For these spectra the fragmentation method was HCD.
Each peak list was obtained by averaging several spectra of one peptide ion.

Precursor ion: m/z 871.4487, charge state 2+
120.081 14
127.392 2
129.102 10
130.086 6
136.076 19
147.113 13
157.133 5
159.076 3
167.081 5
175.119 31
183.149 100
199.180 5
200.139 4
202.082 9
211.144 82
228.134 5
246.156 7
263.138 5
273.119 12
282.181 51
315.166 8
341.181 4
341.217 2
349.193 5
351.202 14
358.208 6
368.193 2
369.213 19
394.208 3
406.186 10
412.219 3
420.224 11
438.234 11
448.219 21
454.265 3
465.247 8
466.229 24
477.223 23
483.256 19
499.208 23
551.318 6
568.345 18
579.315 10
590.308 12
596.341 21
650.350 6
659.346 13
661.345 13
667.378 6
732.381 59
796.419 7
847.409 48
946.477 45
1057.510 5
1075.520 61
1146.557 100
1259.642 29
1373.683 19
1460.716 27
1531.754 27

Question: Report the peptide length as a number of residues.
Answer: Peptide length = 17 residues.

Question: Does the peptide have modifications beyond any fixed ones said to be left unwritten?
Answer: Yes, specifically carbamidomethylation on C15.

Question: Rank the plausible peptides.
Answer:
1. PLASNLAEVDAAIAC[Carbamidomethyl]AR, probability 99%

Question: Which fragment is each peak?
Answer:
internal-AS 159.076
y1 175.119
a2 183.149
internal-NL-CO 200.139
internal-SN 202.082
b2 211.144
internal-NL 228.134
y2 246.156
internal-ASN 273.119
b3 282.181
internal-SNL 315.166
a4 341.217
b4-H2O 351.202
b4 369.213
y3 406.186
b5-H2O 465.247
b5-NH3 466.229
y4 477.223
b5 483.256
a6 568.345
b6-NH3 579.315
y5 590.308
b6 596.341
b7-NH3 650.350
y6 661.345
b7 667.378
y7 732.381
b8 796.419
y8 847.409
y9 946.477
y10-H2O 1057.510
y10 1075.520
y11 1146.557
y12 1259.642
y13 1373.683
y14 1460.716
y15 1531.754

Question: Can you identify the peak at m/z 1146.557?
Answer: m/z 1146.557 corresponds to y11, i.e. the last 11 residues (AEVDAAIACAR), charge 1+.

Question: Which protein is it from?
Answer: Uncharacterized oxidoreductase YgjR (ygjR, P42599), residues 95 to 111.